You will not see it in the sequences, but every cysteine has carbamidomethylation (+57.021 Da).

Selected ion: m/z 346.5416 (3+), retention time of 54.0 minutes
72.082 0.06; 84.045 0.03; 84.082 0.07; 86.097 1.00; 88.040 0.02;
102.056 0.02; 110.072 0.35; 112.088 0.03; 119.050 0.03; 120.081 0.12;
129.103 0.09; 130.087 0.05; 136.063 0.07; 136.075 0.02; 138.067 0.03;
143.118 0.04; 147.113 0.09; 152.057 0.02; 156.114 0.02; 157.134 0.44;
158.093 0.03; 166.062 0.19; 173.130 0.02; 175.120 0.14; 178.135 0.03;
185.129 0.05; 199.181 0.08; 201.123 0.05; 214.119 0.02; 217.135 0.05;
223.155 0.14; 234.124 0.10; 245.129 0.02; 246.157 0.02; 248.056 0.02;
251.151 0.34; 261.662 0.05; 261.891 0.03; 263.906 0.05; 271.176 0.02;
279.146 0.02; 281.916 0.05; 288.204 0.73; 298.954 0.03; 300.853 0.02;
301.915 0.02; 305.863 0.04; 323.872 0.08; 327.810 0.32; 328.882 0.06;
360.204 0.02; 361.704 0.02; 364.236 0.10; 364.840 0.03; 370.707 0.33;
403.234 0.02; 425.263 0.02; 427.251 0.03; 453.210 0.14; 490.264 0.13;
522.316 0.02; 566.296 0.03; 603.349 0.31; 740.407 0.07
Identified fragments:
- imm. L/I, 86.097
- y2, 288.204
- a2, 157.134
- imm. H, 110.072
- internal-IH, 251.151
- y6^2, 370.707
- y5, 603.349
- y1, 175.120
- internal-IH-CO, 223.155
- internal-HLSD, 453.210
- y4, 490.264
- internal-LIH, 364.236
- y6, 740.407
- b2, 185.129
- internal-LS, 201.123
- y7^2, 427.251
- imm. R-NH3, 112.088
- y1-NH3, 158.093
- y2-NH3, 271.176
- internal-LS-CO, 173.130
- y6-H2O^2, 361.704
- y3, 403.234
- imm. D, 88.040
Potential peptides:
1. ALIHLSDLR - 0.99
Modified residues: none | Calculated mass: 1036.6029 Da | Precursor error: +0.0 ppm | Intensity explained: 67% | Bonds covered: 7 of 8 | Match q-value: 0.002 | Neutral mass: 1036.603 Da | Order taken from the database: A1-L2

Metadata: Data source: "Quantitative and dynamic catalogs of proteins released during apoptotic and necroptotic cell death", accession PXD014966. Sample species: Homo sapiens. Sample details: time: 1 h; method: label-free. The protease here was trypsin. The method of fragmentation was HCD.